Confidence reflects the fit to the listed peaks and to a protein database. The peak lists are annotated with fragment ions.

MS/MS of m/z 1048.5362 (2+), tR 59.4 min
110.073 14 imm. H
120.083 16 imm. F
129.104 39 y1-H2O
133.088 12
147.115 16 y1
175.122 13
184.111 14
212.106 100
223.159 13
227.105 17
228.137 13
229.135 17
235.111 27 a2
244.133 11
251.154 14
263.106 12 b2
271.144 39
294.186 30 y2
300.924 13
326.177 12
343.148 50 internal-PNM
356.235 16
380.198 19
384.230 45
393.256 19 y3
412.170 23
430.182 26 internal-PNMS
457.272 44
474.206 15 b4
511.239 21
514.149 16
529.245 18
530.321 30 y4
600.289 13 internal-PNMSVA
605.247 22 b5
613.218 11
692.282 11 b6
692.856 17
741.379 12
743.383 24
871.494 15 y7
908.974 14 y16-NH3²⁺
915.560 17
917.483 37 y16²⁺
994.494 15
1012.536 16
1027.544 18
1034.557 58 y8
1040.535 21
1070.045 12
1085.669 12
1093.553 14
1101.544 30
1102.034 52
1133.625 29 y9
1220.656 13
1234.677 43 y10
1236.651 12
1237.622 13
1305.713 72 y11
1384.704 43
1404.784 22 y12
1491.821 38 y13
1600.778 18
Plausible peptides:
* DFPNMSVATVYNNLHVFK: confident
Chemical formula: C96H142N24O27S
Bonds covered: 13 of 17
Protein match: Transcriptional regulator (Fur family) Peroxide operon regulator PerR (perR, A0A1D2LFS7)
Position in protein: 56-73
Taxon: Brochothrix thermosphacta
Stretches of unproven order: D1-F2, P3-N4, N12-L14

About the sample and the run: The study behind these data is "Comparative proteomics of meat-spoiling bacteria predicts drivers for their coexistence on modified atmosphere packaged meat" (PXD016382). The sample: material: bacterial cells; medium: meat simulation medium; time: exponential growth phase. Protein cleavage by trypsin. For these measurements the instrument was Q Exactive HF-X and fragmentation was done by HCD.